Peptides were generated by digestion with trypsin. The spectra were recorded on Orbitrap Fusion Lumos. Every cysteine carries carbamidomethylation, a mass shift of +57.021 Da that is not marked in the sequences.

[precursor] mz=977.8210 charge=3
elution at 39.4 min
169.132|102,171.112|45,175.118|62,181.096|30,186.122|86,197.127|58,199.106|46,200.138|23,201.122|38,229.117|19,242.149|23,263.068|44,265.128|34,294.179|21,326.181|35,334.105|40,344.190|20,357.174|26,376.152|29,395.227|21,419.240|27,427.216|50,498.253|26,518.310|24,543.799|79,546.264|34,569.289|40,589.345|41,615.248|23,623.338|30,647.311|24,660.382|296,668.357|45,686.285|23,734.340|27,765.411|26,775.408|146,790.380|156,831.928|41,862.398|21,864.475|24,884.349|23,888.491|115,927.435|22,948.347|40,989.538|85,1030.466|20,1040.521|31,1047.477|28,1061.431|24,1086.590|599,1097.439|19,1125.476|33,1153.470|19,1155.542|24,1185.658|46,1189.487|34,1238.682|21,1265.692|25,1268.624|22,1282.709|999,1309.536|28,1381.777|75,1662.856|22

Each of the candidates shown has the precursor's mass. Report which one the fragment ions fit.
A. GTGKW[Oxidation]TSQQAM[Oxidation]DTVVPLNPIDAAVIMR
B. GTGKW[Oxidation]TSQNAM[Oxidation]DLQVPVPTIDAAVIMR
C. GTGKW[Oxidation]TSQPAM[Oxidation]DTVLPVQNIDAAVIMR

B, GTGKW[Oxidation]TSQNAM[Oxidation]DLQVPVPTIDAAVIMR. How many b and y ions match? 12 for A, 20 for B and 12 for C.

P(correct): 90%
Marked peaks:
y12 1282.709
y10 1086.590
y6 660.382
y7 775.408
y8 888.491
internal VP-CO 169.132
internal GK 186.122
y9 989.538
y10(2+) 543.799
y13 1381.777
y1 175.118
internal VP 197.127
internal PTID 427.216
y11 1185.658
internal PT 199.106
internal AV 171.112
internal M[Oxidation]D 263.068
y5 589.345
internal AM[Oxidation]D 334.105
internal PTIDAA 569.289
internal DL-CO 201.122
b4-H2O 326.181
b5 546.264
internal PT-H2O 181.096
internal PVPTID 623.338
internal M[Oxidation]DL 376.152
b12 1309.536
b10 1047.477
y3 419.240
b7 734.340
internal DLQ 357.174
internal PTIDA 498.253
y12-NH3 1265.692
y4 518.310
b6 647.311
internal LQ 242.149
b8 862.398
internal PVPT 395.227
internal PVP 294.179
b4 344.190
internal DL 229.117